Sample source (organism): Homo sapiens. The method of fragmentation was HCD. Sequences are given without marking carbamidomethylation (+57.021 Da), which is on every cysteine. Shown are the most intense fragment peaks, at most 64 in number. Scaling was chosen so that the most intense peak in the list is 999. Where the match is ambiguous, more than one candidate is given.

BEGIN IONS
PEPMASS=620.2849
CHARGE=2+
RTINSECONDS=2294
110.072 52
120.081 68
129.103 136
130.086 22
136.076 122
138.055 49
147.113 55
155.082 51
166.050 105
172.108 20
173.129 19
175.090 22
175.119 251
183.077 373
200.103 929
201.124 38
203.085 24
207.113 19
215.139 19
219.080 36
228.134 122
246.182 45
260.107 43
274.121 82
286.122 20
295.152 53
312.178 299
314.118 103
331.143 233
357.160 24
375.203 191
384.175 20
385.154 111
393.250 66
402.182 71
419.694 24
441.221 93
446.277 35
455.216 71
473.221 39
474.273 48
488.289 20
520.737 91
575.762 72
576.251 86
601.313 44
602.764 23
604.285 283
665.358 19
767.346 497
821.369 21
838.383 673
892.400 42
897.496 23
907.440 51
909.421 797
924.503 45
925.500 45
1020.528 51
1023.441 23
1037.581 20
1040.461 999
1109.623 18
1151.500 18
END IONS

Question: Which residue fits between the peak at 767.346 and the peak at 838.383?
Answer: gap=71.037; residue=alanine (A); residue mass=71.037

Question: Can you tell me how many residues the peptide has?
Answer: It contains 10 residues.

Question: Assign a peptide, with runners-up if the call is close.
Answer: AQMAAYYEHR 0.99

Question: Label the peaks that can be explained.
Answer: 175.119 [y1 +R], 312.178 [y2 +H], 441.221 [y3 +E], 604.285 [y4 +Y], 767.346 [y5 +Y], 384.175 [y5²⁺], 838.383 [y6 +A], 419.694 [y6²⁺], 909.421 [y7 +A], 455.216 [y7²⁺], 1040.461 [y8 +M], 520.737 [y8²⁺], 200.103 [b2 +AQ], 331.143 [b3 +M], 402.182 [b4 +A], 473.221 [b5 +A], 295.152 [y2-NH3], 892.400 [y7-NH3], 1023.441 [y8-NH3], 1151.500 [y9-NH3], 575.762 [y9-H2O²⁺], 576.251 [y9-NH3²⁺], 183.077 [b2-NH3], 314.118 [b3-NH3], 385.154 [b4-NH3], 172.108 [a2], 175.090 [internal MA-CO], 203.085 [internal MA], 260.107 [internal QM], 274.121 [internal MAA], 110.072 [Imm-H], 136.076 [Imm-Y]

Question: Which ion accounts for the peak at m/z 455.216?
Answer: The ion at m/z 455.216 is y7²⁺, corresponding to the last 7 residues (AAYYEHR), charge 2+.

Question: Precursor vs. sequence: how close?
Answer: The expected m/z is 620.2824, making the error +4.0 ppm.